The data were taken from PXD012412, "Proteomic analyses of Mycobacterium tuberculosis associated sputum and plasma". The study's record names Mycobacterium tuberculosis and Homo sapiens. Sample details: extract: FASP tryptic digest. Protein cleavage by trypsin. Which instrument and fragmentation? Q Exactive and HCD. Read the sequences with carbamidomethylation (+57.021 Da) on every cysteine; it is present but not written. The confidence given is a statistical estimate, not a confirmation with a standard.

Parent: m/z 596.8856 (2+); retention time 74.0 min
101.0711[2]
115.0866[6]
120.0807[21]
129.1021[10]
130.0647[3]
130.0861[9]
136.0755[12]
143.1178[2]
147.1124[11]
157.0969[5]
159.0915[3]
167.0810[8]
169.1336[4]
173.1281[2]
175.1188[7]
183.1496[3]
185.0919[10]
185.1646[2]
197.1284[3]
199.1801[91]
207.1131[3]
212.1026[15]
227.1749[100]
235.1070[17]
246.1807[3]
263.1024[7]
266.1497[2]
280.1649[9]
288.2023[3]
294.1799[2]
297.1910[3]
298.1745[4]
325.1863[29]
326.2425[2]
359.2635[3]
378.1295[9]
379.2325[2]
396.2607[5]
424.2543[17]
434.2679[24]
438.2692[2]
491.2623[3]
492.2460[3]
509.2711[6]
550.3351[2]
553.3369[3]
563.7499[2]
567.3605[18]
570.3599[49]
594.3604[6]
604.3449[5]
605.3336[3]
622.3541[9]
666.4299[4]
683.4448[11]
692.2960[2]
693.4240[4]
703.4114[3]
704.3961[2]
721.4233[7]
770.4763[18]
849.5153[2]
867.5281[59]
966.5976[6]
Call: LLVPSLPNLVK (confidence 99%)
Modified residues: none
Molecular formula: C57H101N13O14
Precursor mass error: -2.1 ppm
Bond coverage: 8 of 10
Taxon: Homo sapiens
Precursor neutral mass: 1191.757 Da
Termini: one end was not made by the enzyme
Peak assignments: 227.1749 b2+, 199.1801 a2+, 867.5281 y8+, 570.3599 y5+, 325.1863 int LPN, 434.2679 y8++, 770.4763 y7+, 424.2543 int PNLV, 212.1026 int PN, 683.4448 y6+, 147.1124 y1+, 185.0919 int PS, 129.1021 y1-H2O+, 622.3541 int PSLPNL, 130.0861 y1-NH3+, 280.1649 int PSL-H2O, 167.0810 int PS-H2O, 966.5976 y9+, 509.2711 int PSLPN, 157.0969 int PS-CO, 298.1745 int PSL, 169.1336 int VP-CO, 553.3369 y5-NH3+, 246.1807 y2+, 359.2635 y3+, 197.1284 int VP, 326.2425 b3+, 849.5153 y8-H2O+, 438.2692 int LPNL